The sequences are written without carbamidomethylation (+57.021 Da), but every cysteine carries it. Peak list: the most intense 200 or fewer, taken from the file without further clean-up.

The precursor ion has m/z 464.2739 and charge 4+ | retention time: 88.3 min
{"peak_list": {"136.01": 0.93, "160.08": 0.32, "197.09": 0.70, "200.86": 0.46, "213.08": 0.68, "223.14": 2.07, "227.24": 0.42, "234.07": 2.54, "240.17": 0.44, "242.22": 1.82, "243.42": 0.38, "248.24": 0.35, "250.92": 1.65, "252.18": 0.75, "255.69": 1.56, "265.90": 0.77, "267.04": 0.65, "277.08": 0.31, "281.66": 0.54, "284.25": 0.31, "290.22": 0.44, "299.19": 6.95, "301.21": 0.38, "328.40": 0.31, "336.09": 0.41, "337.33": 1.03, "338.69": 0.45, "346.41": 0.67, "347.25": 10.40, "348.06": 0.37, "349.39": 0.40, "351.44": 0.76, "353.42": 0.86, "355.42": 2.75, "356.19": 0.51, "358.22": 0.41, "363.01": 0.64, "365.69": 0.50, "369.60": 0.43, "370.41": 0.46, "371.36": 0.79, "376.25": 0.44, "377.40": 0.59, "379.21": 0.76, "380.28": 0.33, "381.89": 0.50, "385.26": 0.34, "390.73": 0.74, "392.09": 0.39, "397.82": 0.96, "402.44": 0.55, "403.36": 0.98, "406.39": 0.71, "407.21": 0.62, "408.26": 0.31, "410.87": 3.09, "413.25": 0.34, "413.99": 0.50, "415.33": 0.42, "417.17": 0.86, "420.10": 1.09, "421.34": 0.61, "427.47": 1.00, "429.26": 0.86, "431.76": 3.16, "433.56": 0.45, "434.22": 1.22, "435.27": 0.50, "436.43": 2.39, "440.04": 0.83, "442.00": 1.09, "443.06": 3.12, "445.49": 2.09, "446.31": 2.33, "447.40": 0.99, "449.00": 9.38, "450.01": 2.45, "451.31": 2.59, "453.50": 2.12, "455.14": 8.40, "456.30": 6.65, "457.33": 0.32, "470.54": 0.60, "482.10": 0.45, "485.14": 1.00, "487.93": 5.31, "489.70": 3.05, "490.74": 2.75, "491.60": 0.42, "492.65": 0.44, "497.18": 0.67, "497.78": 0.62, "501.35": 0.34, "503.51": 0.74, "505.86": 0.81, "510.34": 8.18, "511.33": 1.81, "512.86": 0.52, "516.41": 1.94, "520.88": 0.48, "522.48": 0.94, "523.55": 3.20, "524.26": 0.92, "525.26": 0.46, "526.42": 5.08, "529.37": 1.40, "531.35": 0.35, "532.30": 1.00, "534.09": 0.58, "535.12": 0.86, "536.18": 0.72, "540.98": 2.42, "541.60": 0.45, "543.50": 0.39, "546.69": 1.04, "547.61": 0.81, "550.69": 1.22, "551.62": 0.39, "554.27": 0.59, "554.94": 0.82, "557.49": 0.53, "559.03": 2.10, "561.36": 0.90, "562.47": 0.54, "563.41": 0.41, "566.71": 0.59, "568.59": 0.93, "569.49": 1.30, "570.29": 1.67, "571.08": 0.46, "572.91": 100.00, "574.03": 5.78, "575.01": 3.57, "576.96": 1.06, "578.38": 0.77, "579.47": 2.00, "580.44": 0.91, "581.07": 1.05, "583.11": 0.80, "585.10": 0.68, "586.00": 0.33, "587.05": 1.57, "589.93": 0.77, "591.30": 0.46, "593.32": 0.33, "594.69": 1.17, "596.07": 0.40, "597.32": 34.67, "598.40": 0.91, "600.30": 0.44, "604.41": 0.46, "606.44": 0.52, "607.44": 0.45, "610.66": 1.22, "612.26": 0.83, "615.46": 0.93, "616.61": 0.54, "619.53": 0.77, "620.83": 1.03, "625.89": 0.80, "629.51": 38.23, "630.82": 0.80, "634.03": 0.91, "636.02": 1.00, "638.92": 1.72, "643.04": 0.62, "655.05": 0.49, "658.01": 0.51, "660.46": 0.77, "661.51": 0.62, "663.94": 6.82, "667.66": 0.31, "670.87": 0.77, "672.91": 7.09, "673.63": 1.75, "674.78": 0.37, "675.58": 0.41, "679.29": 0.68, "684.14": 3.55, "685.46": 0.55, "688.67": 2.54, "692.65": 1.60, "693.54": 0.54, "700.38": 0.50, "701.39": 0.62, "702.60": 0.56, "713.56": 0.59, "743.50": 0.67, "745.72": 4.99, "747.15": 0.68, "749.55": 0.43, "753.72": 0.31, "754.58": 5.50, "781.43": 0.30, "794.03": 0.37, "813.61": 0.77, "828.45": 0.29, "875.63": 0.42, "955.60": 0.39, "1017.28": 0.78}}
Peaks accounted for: 234.07 y2+ +SK; 347.25 y3+ +I; 510.34 y4+ +Y; 597.32 y5+ +S; 299.19 y5++; 526.42 y9++; 572.91 b10++; 629.51 b11++ +I; 672.91 b12++ +S; 449.00 b12+++; 754.58 b13++ +Y; 579.47 y5-H2O+; 663.94 b12-H2O++; 511.33 y4+ M+1; 580.44 y5-H2O+ M+1; 598.40 y5+ M+1
Proposed peptide: LKEVPVHVELISYISK (0.99)
Monoisotopic mass: 1853.0662 Da
Precursor mass error: +0.1 ppm
Cleavages seen: 6 of 15
Protein match: Uncharacterized protein (NWMN_0647, A0A0H3K6N5)
Protein positions: 82-97
Neutral mass: 1853.066 Da
Residues the ladder does not order: L1-H7, V8-L10, S15-K16

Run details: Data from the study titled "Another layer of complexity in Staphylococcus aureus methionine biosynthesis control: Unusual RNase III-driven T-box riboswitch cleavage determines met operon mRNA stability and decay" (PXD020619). This one is from Staphylococcus aureus subsp. aureus str. Newman. Proteins were subjected to digestion with trypsin. The technique used to fragment the peptides was CID. Expect fragment mass errors of up to 0.5 m/z.